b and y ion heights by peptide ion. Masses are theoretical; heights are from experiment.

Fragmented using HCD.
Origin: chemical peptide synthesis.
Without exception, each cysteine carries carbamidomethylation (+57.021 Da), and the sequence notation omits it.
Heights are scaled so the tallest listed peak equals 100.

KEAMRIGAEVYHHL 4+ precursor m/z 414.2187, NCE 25
```
132.102  17 y1+
136.078  34 y3+++
269.161  26 y2+
285.145  25 y4++
334.679  21 y5++
399.201  4 y6++
406.220  41 y3+
429.237  27 b8++
463.230  4 y8++
466.243  17 y12+++
493.758  100 b9++
508.258  17 b13+++
509.258  17 y13+++
519.772  4 y9++
543.292  35 b10++
569.283  52 y4+
663.343  5 y11++
668.352  11 y5+
693.353  19 b12++
729.408  10 b6+
```

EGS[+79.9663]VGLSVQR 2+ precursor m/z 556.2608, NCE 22
```
175.119  11 y1+
187.071  2 b2+
303.178  19 y2+
354.070  7 b3+
402.246  17 y3+
489.278  95 y4+
510.160  11 b5+
602.362  26 y5+
623.244  9 b6+
659.383  100 y6+
758.452  7 y7+
925.450  3 y8+
```

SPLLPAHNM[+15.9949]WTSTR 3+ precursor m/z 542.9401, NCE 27
```
185.092  12 b2+
298.176  16 b3+
363.199  2 y3+
411.260  6 b4+
464.246  4 y4+
524.735  12 y8++
560.254  5 y9++
608.780  100 y10++
650.326  3 y5+
665.322  39 y11++
721.864  22 y12++
770.390  2 y13++
797.361  2 y6+
911.404  5 y7+
1048.463  2 y8+
1216.553  3 y10+
```